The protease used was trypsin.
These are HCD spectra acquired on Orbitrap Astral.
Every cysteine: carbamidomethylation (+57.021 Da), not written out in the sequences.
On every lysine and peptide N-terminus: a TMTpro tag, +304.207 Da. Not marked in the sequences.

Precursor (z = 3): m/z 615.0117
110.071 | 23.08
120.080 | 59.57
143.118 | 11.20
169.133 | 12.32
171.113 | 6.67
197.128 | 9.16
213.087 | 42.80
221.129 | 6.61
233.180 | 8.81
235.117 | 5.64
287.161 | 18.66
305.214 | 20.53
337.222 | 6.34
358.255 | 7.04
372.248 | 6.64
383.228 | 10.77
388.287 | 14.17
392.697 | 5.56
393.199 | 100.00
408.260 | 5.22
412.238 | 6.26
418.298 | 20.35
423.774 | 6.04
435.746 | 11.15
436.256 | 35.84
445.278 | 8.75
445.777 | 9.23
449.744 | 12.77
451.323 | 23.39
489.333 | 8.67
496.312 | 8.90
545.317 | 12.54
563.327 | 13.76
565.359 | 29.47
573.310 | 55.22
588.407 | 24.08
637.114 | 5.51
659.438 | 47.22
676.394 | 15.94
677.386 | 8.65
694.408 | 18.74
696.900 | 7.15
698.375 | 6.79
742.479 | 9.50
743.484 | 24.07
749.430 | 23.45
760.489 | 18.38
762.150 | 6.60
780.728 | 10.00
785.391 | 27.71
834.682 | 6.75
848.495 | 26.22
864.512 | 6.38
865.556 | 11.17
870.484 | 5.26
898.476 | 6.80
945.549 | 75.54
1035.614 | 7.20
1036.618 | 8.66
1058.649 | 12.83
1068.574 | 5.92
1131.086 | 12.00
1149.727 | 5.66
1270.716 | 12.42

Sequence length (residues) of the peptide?
Number of residues: 14.

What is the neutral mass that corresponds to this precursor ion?
1842.013 Da, obtained as 3 × (m/z − 1.00728).

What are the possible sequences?
MHPDIPVSVIFGAR
Certainty: almost certain

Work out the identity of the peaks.
y5 at 563.327; y7 at 749.430; y8 at 848.495; y9 at 945.549; y10 at 1058.649; y12 at 1270.716; b1 at 436.256; b2 at 573.310; b2 2+ at 287.161; b4 at 785.391; b4 2+ at 393.199; b5 at 898.476; b5 2+ at 449.744; a1 at 408.260; a2 at 545.317; a5 at 870.484; int. PV-CO at 169.133; int. PV at 197.128; int. PD at 213.087; int. HP at 235.117; int. PVSV at 383.228; int. PVSVI at 496.312; immonium H at 110.071; immonium F at 120.080; cleaved tag at 305.214
Probably mixed in: LAVATFAGIENK/3 at m/z 614.70, with y1 at 451.323; b2 at 489.333; y2 at 565.359; b3 at 588.407; b4 at 659.438; y3 at 694.408; b5 at 760.489; y5 at 864.512; b8 at 1035.614